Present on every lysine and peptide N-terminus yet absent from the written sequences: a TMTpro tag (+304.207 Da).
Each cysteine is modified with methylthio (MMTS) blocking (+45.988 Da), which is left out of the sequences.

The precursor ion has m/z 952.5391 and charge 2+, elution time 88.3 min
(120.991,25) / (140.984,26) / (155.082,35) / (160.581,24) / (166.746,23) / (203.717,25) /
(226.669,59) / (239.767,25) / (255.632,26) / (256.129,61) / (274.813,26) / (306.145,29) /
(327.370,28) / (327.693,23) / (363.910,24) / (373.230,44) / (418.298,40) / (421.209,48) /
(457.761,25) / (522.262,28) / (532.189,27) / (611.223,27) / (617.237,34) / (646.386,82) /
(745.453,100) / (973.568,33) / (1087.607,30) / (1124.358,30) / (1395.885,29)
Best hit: INNVIDNLIVAPGTF, strong
Molecular formula: C81[13C]7H143N19[15N]2O25
Precursor error: -5.4 ppm
Explained intensity: 41%
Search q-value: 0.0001
Organism: Homo sapiens
Termini: one end was not made by the enzyme
Order not fixed by the main ion series: I5-D6, L8-A11, P12-F15
Peaks accounted for: 421.21 y4 | 418.30 b1 | 646.39 b3 | 745.45 b4 | 973.57 b6 | 1087.61 b7 | 306.15 y3-H2O | 256.13 int PGT

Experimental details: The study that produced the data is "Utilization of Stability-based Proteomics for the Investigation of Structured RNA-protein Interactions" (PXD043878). Sample origin: Homo sapiens. Sample conditions: strain: LNCaP; material: nuclear lysate. Enzyme: trypsin. Setup: Orbitrap Exploris 480, HCD.